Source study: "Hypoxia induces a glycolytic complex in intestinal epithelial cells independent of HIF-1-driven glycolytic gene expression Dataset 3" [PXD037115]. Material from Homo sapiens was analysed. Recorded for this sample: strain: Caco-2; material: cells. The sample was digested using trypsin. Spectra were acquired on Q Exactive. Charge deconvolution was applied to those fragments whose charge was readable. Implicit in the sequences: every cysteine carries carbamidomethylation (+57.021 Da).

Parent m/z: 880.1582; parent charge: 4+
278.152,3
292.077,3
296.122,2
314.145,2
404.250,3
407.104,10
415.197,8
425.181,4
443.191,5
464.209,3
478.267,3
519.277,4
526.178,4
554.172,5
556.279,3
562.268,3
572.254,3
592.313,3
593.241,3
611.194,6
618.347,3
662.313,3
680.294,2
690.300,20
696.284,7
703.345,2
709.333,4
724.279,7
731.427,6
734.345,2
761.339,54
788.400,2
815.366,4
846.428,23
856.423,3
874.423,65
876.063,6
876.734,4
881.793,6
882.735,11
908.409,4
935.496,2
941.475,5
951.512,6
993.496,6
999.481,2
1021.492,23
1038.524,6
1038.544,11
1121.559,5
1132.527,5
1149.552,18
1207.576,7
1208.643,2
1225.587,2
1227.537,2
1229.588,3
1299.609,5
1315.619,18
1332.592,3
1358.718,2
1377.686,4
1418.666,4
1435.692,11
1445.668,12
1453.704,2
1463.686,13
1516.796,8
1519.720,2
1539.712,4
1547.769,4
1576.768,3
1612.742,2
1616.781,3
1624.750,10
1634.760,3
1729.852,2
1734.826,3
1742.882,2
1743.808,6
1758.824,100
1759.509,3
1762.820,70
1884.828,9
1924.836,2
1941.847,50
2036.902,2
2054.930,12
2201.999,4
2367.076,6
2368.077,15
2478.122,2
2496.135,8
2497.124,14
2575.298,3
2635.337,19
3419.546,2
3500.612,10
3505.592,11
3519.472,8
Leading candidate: FRCPEALFQ[Ammonia-loss]PSFLGMESCGIHETTFNSIMK
Confidence: 50%
Observed mass: 3516.604 Da
Fragment annotation: 874.423 -> b7; 761.339 -> b6; 1941.847 -> y17; 846.428 -> a7; 1021.492 -> b8; 690.300 -> b5; 2368.077 -> y21-H2O; 2497.124 -> y22; 1463.686 -> b12; 1445.668 -> b12-H2O; 2054.930 -> y18; 1624.750 -> y14; 1884.828 -> y16; 1207.576 -> y10; 993.496 -> a8; 443.191 -> internal FQ[Ammonia-loss]PS; 941.475 -> y8; 1132.527 -> b9; 1377.686 -> y12; 2201.999 -> y19; 464.209 -> b3; 1229.588 -> b10; 592.313 -> y5; 278.152 -> y2; 1576.768 -> b13; 478.267 -> y4; 856.423 -> b7-H2O; 1924.836 -> y17-NH3; 1519.720 -> y13-H2O; 2036.902 -> y18-H2O; 296.122 -> internal Q[Ammonia-loss]PS